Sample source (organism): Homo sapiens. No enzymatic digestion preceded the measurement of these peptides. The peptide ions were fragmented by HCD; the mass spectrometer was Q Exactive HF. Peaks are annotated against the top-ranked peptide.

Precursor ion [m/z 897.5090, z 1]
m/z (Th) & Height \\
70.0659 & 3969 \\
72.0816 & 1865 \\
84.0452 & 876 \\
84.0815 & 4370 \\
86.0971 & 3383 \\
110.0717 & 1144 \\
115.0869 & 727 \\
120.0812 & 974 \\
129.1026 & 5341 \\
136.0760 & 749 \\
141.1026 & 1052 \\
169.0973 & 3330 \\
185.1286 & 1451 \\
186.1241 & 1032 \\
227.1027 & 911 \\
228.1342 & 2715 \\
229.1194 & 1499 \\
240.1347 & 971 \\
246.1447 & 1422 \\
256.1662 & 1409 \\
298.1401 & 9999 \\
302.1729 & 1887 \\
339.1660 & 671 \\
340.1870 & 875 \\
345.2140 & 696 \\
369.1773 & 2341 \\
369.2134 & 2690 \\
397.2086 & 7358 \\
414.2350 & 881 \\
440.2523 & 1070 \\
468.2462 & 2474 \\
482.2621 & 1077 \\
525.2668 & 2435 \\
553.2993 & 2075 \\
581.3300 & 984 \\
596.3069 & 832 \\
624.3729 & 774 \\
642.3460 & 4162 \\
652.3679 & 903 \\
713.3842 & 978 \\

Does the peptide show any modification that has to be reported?
No reportable modification.

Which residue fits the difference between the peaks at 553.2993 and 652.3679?
The gap comes to 99.0686. The residue that fits is valine (V), residue mass 99.0684.

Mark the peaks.
y2 +QV = 246.1447, y3 +V = 345.2140, y6 +PAE = 642.3460, y7 +A = 713.3842, b2 +AL = 185.1286, b3 +A = 256.1662, b6 +PAE = 553.2993, b7 +V = 652.3679, y2-H2O = 228.1342, a7 = 624.3729, APA internal = 240.1347, PAE internal = 298.1401, APAE internal = 369.1773, PAEV internal = 397.2086, PAEVQ internal = 525.2668, imm(P) = 70.0659, imm(V) = 72.0816, imm(E-H2O) = 84.0452, imm(L/I) = 86.0971

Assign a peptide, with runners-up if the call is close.
1) ALAPAEVQV	confident, 98%